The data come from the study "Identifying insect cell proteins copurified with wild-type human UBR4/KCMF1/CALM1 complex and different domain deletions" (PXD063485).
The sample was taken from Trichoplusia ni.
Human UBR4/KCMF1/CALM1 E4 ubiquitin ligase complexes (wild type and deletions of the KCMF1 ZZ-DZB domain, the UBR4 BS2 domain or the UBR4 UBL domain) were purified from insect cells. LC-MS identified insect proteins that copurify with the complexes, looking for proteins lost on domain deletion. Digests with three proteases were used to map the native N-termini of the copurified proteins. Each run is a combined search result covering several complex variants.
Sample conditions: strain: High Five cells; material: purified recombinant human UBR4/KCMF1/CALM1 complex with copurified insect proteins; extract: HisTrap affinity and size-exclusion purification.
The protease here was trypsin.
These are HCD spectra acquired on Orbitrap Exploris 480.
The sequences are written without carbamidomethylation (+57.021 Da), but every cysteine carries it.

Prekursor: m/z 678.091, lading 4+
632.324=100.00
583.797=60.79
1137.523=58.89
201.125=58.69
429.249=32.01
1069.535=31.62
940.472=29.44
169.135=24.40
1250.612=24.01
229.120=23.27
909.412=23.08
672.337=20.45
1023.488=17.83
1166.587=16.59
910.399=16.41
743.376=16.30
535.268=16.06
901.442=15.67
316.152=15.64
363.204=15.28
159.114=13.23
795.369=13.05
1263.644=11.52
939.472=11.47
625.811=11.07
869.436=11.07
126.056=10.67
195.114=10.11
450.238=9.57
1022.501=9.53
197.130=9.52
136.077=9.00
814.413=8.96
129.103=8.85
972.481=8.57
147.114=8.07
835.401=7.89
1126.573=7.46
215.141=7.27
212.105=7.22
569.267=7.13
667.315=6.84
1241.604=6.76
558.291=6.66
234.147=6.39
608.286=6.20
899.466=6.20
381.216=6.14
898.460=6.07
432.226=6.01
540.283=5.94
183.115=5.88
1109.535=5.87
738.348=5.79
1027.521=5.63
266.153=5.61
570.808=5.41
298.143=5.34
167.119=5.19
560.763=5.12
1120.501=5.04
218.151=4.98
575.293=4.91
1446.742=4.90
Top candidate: DLSDVHQDLNIPVPPPASAANEPNAK
Estimated probability: 99%
Alternatives: none in contention
Modifications: none; Formula: C117H185N33O41; Calculated mass: 2708.3406 Da; Explained intensity: 78%; Bonds covered: 20 of 25; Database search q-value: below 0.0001; Protein: Proteasome activator complex subunit 3 isoform X1 (LOC113498463, A0A7E5W0X8); Location: 53-78; Organism: Trichoplusia ni; Order taken from the database: D1-L2, D4-H6, P12-V13, P23-N24
Peaks accounted for:
632.324=100.00 <y13 2+>
583.797=60.79 <y12 2+>
1137.523=58.89 <b10>
201.125=58.69 <a2>
429.249=32.01 <y4>
1069.535=31.62 <y11>
940.472=29.44 <?>
169.135=24.40 <int. PV-CO>
1250.612=24.01 <b11>
229.120=23.27 <b2>
909.412=23.08 <?>
672.337=20.45 <y6>
1023.488=17.83 <b9>
1166.587=16.59 <y12>
910.399=16.41 <b8>
743.376=16.30 <y7>
535.268=16.06 <y11 2+>
901.442=15.67 <y9>
316.152=15.64 <b3>
363.204=15.28 <int. PPPA>
159.114=13.23 <?>
795.369=13.05 <b7>
1263.644=11.52 <y13>
939.472=11.47 <b18-H2O 2+>
625.811=11.07 <b11 2+>
869.436=11.07 <?>
126.056=10.67 <?>
195.114=10.11 <int. PP>
450.238=9.57 <int. PPPAS>
1022.501=9.53 <?>
197.130=9.52 <int. PV>
136.077=9.00 <?>
814.413=8.96 <y8>
129.103=8.85 <y1-H2O>
972.481=8.57 <y10>
147.114=8.07 <y1>
835.401=7.89 <?>
1126.573=7.46 <?>
215.141=7.27 <?>
212.105=7.22 <int. PN>
569.267=7.13 <b10 2+>
667.315=6.84 <b6>
1241.604=6.76 <?>
558.291=6.66 <y5>
234.147=6.39 <?>
608.286=6.20 <?>
899.466=6.20 <?>
381.216=6.14 <?>
898.460=6.07 <?>
432.226=6.01 <?>
540.283=5.94 <y5-H2O>
183.115=5.88 <?>
1109.535=5.87 <a10>
738.348=5.79 <?>
1027.521=5.63 <?>
266.153=5.61 <int. PPA>
570.808=5.41 <?>
298.143=5.34 <b3-H2O>
167.119=5.19 <int. PP-CO>
560.763=5.12 <?>
1120.501=5.04 <b10-NH3>
218.151=4.98 <y2>
575.293=4.91 <?>
1446.742=4.90 <b13>